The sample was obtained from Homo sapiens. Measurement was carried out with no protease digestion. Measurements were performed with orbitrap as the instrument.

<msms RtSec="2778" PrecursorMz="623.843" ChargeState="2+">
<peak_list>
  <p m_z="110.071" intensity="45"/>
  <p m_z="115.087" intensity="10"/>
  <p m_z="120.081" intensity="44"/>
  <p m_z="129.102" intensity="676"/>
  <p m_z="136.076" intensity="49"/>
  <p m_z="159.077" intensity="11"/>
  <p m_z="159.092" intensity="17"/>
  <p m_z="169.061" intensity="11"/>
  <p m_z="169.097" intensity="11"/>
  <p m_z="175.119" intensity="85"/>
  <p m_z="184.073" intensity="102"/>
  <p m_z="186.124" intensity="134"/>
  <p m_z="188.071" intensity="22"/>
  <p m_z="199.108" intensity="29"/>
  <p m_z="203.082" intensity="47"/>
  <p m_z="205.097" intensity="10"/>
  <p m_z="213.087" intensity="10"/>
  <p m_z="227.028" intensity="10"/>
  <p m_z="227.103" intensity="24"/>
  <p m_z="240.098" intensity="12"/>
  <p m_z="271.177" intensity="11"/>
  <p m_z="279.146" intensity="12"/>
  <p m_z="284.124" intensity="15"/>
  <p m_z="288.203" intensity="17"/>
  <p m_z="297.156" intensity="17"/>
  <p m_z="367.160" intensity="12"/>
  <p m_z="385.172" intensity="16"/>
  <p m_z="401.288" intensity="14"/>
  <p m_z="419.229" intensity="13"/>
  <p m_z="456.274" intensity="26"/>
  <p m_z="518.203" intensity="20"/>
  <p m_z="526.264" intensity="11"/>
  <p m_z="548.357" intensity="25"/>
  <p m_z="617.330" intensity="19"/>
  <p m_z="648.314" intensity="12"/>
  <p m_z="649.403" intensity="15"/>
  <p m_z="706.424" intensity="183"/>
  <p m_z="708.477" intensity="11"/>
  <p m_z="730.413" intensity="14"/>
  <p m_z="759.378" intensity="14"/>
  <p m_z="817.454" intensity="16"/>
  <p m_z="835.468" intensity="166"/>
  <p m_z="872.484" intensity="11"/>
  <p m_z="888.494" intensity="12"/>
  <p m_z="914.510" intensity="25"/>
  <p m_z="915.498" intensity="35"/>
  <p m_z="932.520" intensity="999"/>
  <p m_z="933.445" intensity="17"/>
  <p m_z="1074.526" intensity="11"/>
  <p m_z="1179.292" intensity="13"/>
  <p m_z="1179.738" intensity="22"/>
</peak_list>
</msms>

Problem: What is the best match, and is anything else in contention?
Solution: EGKPEGTFLLR, near certain, 99%

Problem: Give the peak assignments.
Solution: 120.081: immonium F, 159.077: a2, 169.061: b2-H2O, 175.119: y1, 186.124: int(GK), 199.108: int(PE-CO), 227.103: int(PE), 271.177: y2-NH3, 284.124: int(PEG), 288.203: y2, 297.156: b3-H2O, 385.172: int(PEGT), 401.288: y3, 419.229: int(GTFL), 548.357: y4, 649.403: y5, 706.424: y6, 817.454: y7-H2O, 835.468: y7, 914.510: y8-H2O, 915.498: y8-NH3, 932.520: y8

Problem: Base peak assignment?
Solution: m/z: 932.520 | Ion: y8 | Description: the last 8 residues (PEGTFLLR), charge 1+

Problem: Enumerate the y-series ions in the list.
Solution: y1, y2, y3, y4, y5, y6, y7 and y8.

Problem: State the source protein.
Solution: Suppressor of cytokine signaling 4 (SOCS4, Q8WXH5), residues 301 to 311; number of other genes with the same peptide: 1.